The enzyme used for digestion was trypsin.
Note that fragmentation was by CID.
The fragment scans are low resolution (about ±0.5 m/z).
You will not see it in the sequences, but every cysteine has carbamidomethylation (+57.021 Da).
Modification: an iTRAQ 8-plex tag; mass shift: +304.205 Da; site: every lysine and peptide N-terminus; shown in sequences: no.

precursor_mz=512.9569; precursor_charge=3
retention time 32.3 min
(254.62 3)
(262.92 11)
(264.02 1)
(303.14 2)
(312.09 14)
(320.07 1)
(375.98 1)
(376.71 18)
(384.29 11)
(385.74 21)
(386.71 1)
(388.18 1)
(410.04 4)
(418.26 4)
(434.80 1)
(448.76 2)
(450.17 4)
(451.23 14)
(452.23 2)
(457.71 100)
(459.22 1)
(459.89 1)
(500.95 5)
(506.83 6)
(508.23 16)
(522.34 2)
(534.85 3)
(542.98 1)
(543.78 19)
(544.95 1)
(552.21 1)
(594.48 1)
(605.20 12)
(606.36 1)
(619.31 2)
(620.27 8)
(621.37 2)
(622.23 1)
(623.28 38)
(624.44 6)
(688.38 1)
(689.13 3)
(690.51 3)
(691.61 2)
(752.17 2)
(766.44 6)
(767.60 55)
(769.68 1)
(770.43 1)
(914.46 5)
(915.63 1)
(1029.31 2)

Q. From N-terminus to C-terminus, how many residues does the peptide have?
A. A total of 8 residues.

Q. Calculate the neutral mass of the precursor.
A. The value is 1535.849 Da, the product of (m/z − 1.00728) and 3.

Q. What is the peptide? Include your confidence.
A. LSDFFDGK
Match confidence: near certain

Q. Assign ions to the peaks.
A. 451.23 y1, 508.23 y2, 254.62 y2^2+, 623.28 y3, 312.09 y3^2+, 385.74 y4^2+, 418.26 b1, 620.27 b3, 384.29 b4^2+, 914.46 b5, 457.71 b5^2+, 1029.31 b6, 543.78 b7^2+, 605.20 y3-H2O, 376.71 y4-H2O^2+, 450.17 y5-H2O^2+, 534.85 b7-H2O^2+, 452.23 y1 13C, 606.36 y3-H2O 13C, 621.37 b3 13C, 624.44 y3 13C, 915.63 b5 13C

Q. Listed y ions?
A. y1, y2, y3 and y4.

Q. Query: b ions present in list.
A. b1, b3, b4, b5, b6 and b7.

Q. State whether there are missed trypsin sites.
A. None.